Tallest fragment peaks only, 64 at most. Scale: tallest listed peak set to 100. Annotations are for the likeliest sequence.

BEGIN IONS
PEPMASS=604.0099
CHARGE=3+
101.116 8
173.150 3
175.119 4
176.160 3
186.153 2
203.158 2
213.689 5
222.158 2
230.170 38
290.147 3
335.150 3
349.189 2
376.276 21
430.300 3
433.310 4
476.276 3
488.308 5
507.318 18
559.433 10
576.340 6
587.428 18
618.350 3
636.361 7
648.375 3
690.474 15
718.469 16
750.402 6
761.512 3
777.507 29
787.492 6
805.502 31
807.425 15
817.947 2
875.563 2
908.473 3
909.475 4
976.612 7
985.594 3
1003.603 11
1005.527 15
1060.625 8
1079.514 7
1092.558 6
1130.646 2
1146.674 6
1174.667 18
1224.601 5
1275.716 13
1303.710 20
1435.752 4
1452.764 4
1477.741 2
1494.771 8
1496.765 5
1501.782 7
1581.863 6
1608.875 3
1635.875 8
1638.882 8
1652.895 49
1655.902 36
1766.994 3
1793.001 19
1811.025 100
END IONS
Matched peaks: 376.276 y1 +K[TMT6plex] | 507.318 y2 +M | 636.361 y3 +E | 750.402 y4 +N | 807.425 y5 +G | 908.473 y6 +T | 1005.527 y7 +P | 1092.558 y8 +S | 587.428 b1 +[TMT6plex]-K[TMT6plex] | 718.469 b2 +M | 805.502 b3 +S | 1003.603 b5 +PT | 1060.625 b6 +G | 1174.667 b7 +N | 1303.710 b8 +E | 618.350 y3-H2O | 787.492 b3-H2O | 985.594 b5-H2O | 559.433 a1 | 690.474 a2 | 777.507 a3 | 1146.674 a7 | 1275.716 a8 | 230.170 cleaved tag
Ranking:
#1 [TMT6plex]-K[TMT6plex]MSPTGNEMK[TMT6plex] [very strong]
Modifications: a TMT 6/10/11-plex tag on the N-terminus, a TMT 6/10/11-plex tag on K1 and a TMT 6/10/11-plex tag on K10; Elemental formula: C69[13C]12H139N16[15N]3O22S2; Monoisotopic mass: 1809.0097 Da; Mass error: -1.0 ppm; Share of listed intensity explained: 49%; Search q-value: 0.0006; Protein's organism: Homo sapiens; Measured neutral mass: 1809.008 Da; Order taken from the database: none

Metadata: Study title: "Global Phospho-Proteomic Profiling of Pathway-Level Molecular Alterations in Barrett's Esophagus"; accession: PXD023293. Source organism: Homo sapiens. Experimental condition: material: esophageal biopsy; multiplexed: Barrett's esophagus, paired adjacent normal and non-Barrett's control biopsies. The protease used was trypsin. What were the spectra measured on? Q Exactive HF-X. Peaks come from MaxQuant's processed lists, in which most multiply charged fragments are given as 1+.